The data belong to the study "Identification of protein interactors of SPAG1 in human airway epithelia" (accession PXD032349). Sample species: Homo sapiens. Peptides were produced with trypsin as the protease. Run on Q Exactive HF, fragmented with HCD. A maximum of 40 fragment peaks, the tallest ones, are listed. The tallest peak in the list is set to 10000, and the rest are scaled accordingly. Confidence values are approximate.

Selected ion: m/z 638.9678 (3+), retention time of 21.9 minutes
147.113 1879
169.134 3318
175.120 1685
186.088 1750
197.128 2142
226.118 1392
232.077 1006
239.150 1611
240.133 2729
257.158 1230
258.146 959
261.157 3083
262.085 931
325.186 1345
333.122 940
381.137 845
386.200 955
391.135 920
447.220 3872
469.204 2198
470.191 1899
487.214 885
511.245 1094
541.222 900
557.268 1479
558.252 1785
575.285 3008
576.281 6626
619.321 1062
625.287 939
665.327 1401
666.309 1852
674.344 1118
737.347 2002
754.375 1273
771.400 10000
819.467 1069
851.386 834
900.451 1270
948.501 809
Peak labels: 147.113 [y1 +K], 261.157 [y2 +N], 447.220 [y4 +GE], 575.285 [y5 +Q], 674.344 [y6 +V], 771.400 [y7 +P], 386.200 [y7++], 900.451 [y8 +E], 666.309 [y12++], 257.158 [b2 +QK], 487.214 [b4 +DD], 754.375 [b7 +PVA], 557.268 [y5-H2O], 558.252 [y5-NH3], 239.150 [b2-H2O], 240.133 [b2-NH3], 469.204 [b4-H2O], 470.191 [b4-NH3], 665.327 [b6-H2O], 737.347 [b7-NH3], 851.386 [b8-NH3], 169.134 [int(PV-CO)], 186.088 [int(AN)], 197.128 [int(PV)], 262.085 [int(NM(+15.99))], 325.186 [int(PVQ)], 333.122 [int(ANM(+15.99))]
Shortlist:
- QKDDPVANM(+15.99)EPVQGENK (almost certain, 99%)
Molecular formula: C78H127N23O31S; Share of listed intensity explained: 75%; Bonds covered: 11 of 16; Protein match: Dynein axonemal assembly factor 10 (DNAAF10, Q96MX6); Residues: 148-164; Protein's organism: Homo sapiens; Order taken from the database: Q1-K2, V6-A7, N8-M9, G14-E15